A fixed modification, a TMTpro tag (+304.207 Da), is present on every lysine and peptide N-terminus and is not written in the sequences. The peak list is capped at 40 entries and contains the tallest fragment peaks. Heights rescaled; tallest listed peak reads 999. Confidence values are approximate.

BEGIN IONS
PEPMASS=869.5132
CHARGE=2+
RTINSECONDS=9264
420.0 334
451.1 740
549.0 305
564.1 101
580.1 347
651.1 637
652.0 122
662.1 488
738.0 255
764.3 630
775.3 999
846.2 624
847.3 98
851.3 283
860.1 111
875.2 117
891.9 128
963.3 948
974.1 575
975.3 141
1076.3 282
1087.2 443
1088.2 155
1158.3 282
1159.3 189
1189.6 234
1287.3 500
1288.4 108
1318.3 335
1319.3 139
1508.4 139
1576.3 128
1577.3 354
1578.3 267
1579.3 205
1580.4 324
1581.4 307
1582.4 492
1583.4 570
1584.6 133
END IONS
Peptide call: DELIAQLAEK
Confidence: 0.99
PTMs: only the fixed ones
Share of listed intensity explained: 73%
Bonds covered: 9 of 9
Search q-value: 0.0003
Precursor neutral mass: 1737.012 Da
Residues the ladder does not order: none
Explained peaks: {"451.1": "y1 +K", "580.1": "y2 +E", "651.1": "y3 +A", "764.3": "y4 +L", "963.3": "y6 +AQ", "1076.3": "y7 +I", "1189.6": "y8 +L", "1318.3": "y9 +E", "420.0": "b1 +D", "549.0": "b2 +E", "662.1": "b3 +L", "775.3": "b4 +I", "846.2": "b5 +A", "974.1": "b6 +Q", "1087.2": "b7 +L", "1158.3": "b8 +A", "1287.3": "b9 +E", "875.2": "y5-NH3", "860.1": "p-H2O²⁺", "652.0": "y3 isotope", "847.3": "b5 isotope", "975.3": "b6 isotope", "1088.2": "b7 isotope", "1159.3": "b8 isotope", "1288.4": "b9 isotope", "1319.3": "y9 isotope"}

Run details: The sample is from Bacillus phage SPO1. Sample conditions: material: phage-infected cell lysate; extract: soluble protein after heat treatment (PISA); multiplexed conditions: buffer control, 3′3′-cGAMP 200 µM, 3′3′-cGG 200 µM; heat gradient 48–58 °C. Proteolysis: trypsin. The instrument was Orbitrap Eclipse, and the fragmentation method was CID. Fragment masses are of low resolution, good to about 0.5 m/z.